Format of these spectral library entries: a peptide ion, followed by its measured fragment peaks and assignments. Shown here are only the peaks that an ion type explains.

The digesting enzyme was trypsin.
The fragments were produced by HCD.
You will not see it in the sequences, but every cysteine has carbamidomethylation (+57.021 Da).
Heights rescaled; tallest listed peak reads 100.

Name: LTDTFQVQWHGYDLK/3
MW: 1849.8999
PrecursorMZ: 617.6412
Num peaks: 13
147.112 60 y1
187.144 85 a2
215.138 70 b2
260.197 100 y2
473.179 29 int(HGYD)
595.310 45 y5
732.365 54 y6
810.375 14 y13-NH3^2
918.443 59 y7
1029.486 31 y8-NH3
1046.501 51 y8
1145.578 58 y9
1256.614 24 b10
Confidence: near certain, 99%

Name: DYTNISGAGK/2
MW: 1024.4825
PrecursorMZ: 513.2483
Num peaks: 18
147.112 7 y1
186.123 5 y2-H2O
204.134 14 y2
216.097 14 int(TN)
251.102 100 a2
275.171 9 y3
279.097 14 b2
329.181 2 int(TNI)
332.192 18 y4
362.133 3 b3-H2O
380.143 2 b3
419.224 42 y5
476.178 2 b4-H2O
532.308 19 y6
629.325 3 y7-NH3
646.350 20 y7
730.379 2 y8-NH3
747.395 37 y8
Confidence: near certain, 99%

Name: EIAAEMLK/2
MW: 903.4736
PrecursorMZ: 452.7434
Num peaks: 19
143.081 15 int(AA)
147.113 32 y1
201.086 15 int(AE)
215.139 100 a2
225.123 10 b2-H2O
242.186 4 y2-H2O
243.133 14 b2
260.197 31 y2
261.090 10 int(EM)
272.124 33 int(AAE)
296.160 27 y5^2
332.127 14 int(AEM)
367.195 6 b4-H2O
391.236 28 y3
403.164 17 int(AAEM)
502.265 15 y4-H2O
520.280 37 y4
591.317 54 y5
662.352 97 y6
Confidence: near certain, 99%

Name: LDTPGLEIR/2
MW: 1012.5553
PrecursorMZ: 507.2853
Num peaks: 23
155.081 6 int(PG)
171.112 6 int(GL)
175.119 13 y1
181.097 2 int(TP-H2O)
199.107 3 int(TP)
201.123 24 a2
217.081 9 int(DT)
229.118 43 b2
268.165 2 int(PGL)
288.202 25 y2
330.164 5 b3
342.705 48 y6^2
384.223 16 y7-H2O^2
393.229 8 y7^2
397.208 8 int(PGLE)
417.248 10 y3
441.737 8 y8-H2O^2
530.329 15 y4
587.351 49 y5
684.402 100 y6
785.451 27 y7
882.464 6 y8-H2O
900.474 16 y8
Confidence: near certain, 99%

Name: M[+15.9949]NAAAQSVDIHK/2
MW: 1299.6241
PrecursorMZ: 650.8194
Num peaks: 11
147.112 16 y1
245.058 17 b2-NH3
262.085 100 b2
269.125 22 b3-CH4SO
284.172 36 y2
316.101 20 b3-NH3
333.120 80 b3
397.261 22 y3
512.285 24 y4
826.436 29 y7
897.479 45 y8
Confidence: near certain, 99%